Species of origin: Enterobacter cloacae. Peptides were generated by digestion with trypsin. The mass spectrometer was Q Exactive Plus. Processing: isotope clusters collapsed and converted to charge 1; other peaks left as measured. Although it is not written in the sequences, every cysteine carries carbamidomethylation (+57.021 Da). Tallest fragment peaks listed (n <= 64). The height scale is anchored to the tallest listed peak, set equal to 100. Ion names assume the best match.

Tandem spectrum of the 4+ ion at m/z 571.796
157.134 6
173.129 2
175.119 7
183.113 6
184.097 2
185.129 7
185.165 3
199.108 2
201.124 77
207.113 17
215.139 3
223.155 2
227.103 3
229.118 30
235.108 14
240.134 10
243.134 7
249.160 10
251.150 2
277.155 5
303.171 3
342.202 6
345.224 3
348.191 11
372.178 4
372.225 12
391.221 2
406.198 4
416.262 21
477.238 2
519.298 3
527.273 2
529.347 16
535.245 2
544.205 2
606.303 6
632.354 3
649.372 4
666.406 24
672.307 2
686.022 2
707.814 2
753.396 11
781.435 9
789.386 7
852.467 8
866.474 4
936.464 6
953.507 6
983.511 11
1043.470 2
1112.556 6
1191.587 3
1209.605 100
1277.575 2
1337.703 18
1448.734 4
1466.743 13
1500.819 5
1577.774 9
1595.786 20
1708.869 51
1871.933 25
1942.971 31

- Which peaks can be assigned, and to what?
  157.134 = int IA-CO; 175.119 = y1; 185.129 = int IA; 199.108 = int PE-CO; 201.124 = a2; 207.113 = int AY-CO; 215.139 = int LE-CO; 223.155 = int HL-CO; 227.103 = int PE; 229.118 = b2; 235.108 = int AY; 243.134 = int LE; 249.160 = int YL-CO; 251.150 = int HL; 277.155 = int YL; 342.202 = b3; 345.224 = y3; 348.191 = int IAY; 372.178 = int LEE; 391.221 = y7 2+; 406.198 = int YLE; 416.262 = y4; 477.238 = int AYLE; 529.347 = y5; 544.205 = int PEMAD; 649.372 = y6-NH3; 666.406 = y6; 686.022 = y18 3+; 781.435 = y7; 789.386 = y14-H2O 2+; 852.467 = y8; 936.464 = y16 2+; 983.511 = y9; 1112.556 = y10; 1191.587 = y11-H2O; 1209.605 = y11; 1337.703 = y12; 1448.734 = y13-H2O; 1466.743 = y13; 1577.774 = y14-H2O; 1595.786 = y14; 1708.869 = y15; 1871.933 = y16; 1942.971 = y17

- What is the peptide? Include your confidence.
  DLIAYLEEKPEMADHLAAVR
Certainty: firm